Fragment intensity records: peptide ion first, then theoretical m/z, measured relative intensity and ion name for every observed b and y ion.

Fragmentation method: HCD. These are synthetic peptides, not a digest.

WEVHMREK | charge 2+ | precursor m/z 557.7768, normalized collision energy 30
147.113 <69> (y1); 276.155 <17> (y2); 316.129 <861> (b2); 350.682 <362> (y5²⁺); 400.216 <706> (y6²⁺)
415.198 <86> (b3); 432.257 <155> (y3); 464.737 <327> (y7²⁺); 484.724 <52> (b7²⁺); 552.257 <86> (b4)
563.297 <482> (y4); 700.356 <930> (y5); 799.424 <999> (y6); 839.398 <52> (b6); 928.467 <396> (y7)
968.441 <52> (b7)

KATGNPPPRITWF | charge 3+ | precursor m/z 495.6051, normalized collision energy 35
166.086 <999> (y1); 200.139 <60> (b2); 301.187 <30> (b3); 352.166 <40> (y2); 358.208 <70> (b4)
458.756 <80> (y7²⁺); 460.259 <100> (b9²⁺); 472.251 <390> (b5); 507.282 <90> (y8²⁺); 516.801 <30> (b10²⁺)
567.325 <270> (b11²⁺); 569.304 <90> (b6); 660.365 <90> (b12²⁺); 722.398 <10> (y5); 819.451 <310> (y6)
916.504 <170> (y7); 1013.557 <10> (y8)

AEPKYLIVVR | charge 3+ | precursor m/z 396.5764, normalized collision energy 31
175.119 <330> (y1); 187.132 <20> (y3²⁺); 201.087 <340> (b2); 274.187 <290> (y2); 373.256 <819> (y3)
426.235 <10> (b4); 445.795 <100> (y7²⁺); 486.340 <430> (y4); 494.321 <110> (y8²⁺); 589.298 <100> (b5)
599.424 <450> (y5); 702.382 <80> (b6); 762.487 <999> (y6); 890.582 <200> (y7)

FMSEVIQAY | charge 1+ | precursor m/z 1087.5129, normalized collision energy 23
182.081 <20> (y1); 279.116 <20> (b2); 366.148 <20> (b3); 381.177 <180> (y3); 494.261 <240> (y4)
495.191 <160> (b4); 593.329 <70> (y5); 594.259 <669> (b5); 707.343 <709> (b6); 809.404 <50> (y7)
835.402 <599> (b7); 906.439 <999> (b8)

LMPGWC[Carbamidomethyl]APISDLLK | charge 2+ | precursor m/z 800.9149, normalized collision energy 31
147.113 <60> (y1); 245.132 <30> (b2); 260.197 <30> (y2); 373.281 <40> (y3); 488.308 <20> (y4)
575.340 <40> (y5); 601.816 <30> (y10²⁺); 678.853 <999> (y12²⁺); 744.373 <40> (y13²⁺); 785.477 <260> (y7)
856.514 <180> (y8); 1016.544 <190> (y9); 1202.624 <40> (y10); 1259.645 <90> (y11); 1356.698 <120> (y12)

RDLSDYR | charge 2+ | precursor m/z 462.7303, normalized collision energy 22
175.119 <20> (y1); 272.135 <10> (b2); 338.182 <999> (y2); 587.278 <989> (b5); 750.342 <20> (b6)
768.352 <10> (y6)

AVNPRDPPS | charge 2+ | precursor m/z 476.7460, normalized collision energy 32
171.113 <320> (b2); 203.103 <210> (y2); 285.156 <100> (b3); 300.155 <240> (y3); 334.672 <70> (y6²⁺)
375.698 <30> (b7²⁺); 391.693 <50> (y7²⁺); 415.182 <30> (y4); 571.283 <40> (y5); 653.337 <230> (b6)
668.336 <999> (y6); 750.389 <110> (b7); 782.379 <969> (y7)

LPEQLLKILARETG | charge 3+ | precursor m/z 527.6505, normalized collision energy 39
177.087 <20> (y2); 211.144 <60> (b2); 323.680 <10> (y6²⁺); 340.187 <20> (b3); 411.758 <60> (b7²⁺)
444.269 <60> (y8²⁺); 462.231 <90> (y4); 468.245 <500> (b4); 500.811 <20> (y9²⁺); 533.268 <519> (y5)
557.353 <30> (y10²⁺); 581.329 <200> (b5); 621.382 <80> (y11²⁺); 646.352 <999> (y6); 685.904 <140> (y12²⁺)
694.413 <30> (b6); 734.430 <240> (y13²⁺); 759.436 <709> (y7); 822.508 <40> (b7); 887.531 <470> (y8)
1000.615 <290> (y9); 1113.699 <130> (y10); 1241.758 <60> (y11); 1370.800 <20> (y12)

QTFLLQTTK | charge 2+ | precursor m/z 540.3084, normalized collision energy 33
147.113 <210> (y1); 230.114 <150> (b2); 248.160 <220> (y2); 349.208 <410> (y3); 352.221 <10> (y6²⁺)
377.182 <30> (b3); 477.267 <370> (y4); 490.266 <20> (b4); 590.351 <999> (y5); 603.350 <30> (b5)
703.435 <529> (y6); 850.503 <549> (y7); 951.551 <120> (y8)

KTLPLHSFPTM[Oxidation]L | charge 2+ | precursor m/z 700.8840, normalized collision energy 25
132.102 <10> (y1); 230.150 <80> (b2); 279.137 <340> (y2); 343.234 <250> (b3); 380.185 <110> (y3)
389.235 <20> (b7²⁺); 462.769 <50> (b8²⁺); 477.238 <999> (y4); 511.295 <30> (b9²⁺); 529.771 <20> (y9²⁺)
561.819 <140> (b10²⁺); 624.306 <150> (y5); 635.337 <659> (b11²⁺); 636.836 <20> (y11²⁺); 690.430 <340> (b6)
711.338 <130> (y6); 777.462 <110> (b7); 848.397 <160> (y7); 924.530 <649> (b8); 961.481 <30> (y8)
1021.583 <30> (b9); 1058.534 <450> (y9); 1122.631 <180> (b10); 1171.618 <130> (y10); 1272.666 <120> (y11)

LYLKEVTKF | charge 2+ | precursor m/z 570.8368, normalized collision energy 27
166.086 <230> (y1); 277.155 <999> (b2); 294.181 <270> (y2); 376.221 <30> (y6²⁺); 390.239 <120> (b3)
395.229 <140> (y3); 424.250 <20> (b7²⁺); 432.763 <370> (y7²⁺); 488.297 <260> (b8²⁺); 494.297 <90> (y4)
514.295 <509> (y8²⁺); 518.334 <40> (b4); 623.340 <280> (y5); 647.376 <120> (b5); 746.445 <230> (b6)
751.435 <470> (y6); 847.492 <519> (b7); 864.519 <949> (y7); 975.587 <100> (b8); 1027.582 <150> (y8)

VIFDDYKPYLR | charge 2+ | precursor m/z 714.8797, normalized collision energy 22
175.119 <80> (y1); 213.160 <300> (b2); 288.203 <10> (y2); 360.228 <40> (b3); 420.242 <20> (y6²⁺)
475.255 <40> (b4); 477.756 <40> (y7²⁺); 535.269 <90> (y8²⁺); 548.319 <380> (y4); 590.282 <110> (b5)
608.803 <999> (y9²⁺); 665.346 <180> (y10²⁺); 676.414 <110> (y5); 753.345 <70> (b6); 839.477 <130> (y6)
881.440 <40> (b7); 954.504 <60> (y7); 1069.531 <90> (y8); 1216.600 <210> (y9)

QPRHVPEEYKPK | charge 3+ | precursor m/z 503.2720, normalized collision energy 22
244.166 <30> (y2); 260.143 <20> (b4²⁺); 309.677 <170> (b5²⁺); 358.204 <10> (b6²⁺); 422.725 <20> (b7²⁺)
445.735 <999> (y7²⁺); 487.246 <20> (b8²⁺); 495.269 <70> (y8²⁺); 519.279 <120> (b4); 535.324 <30> (y4)
618.347 <420> (b5); 632.825 <30> (b10²⁺); 664.366 <40> (y5); 681.352 <30> (b11²⁺); 690.375 <70> (y11²⁺)
793.409 <30> (y6); 890.462 <190> (y7)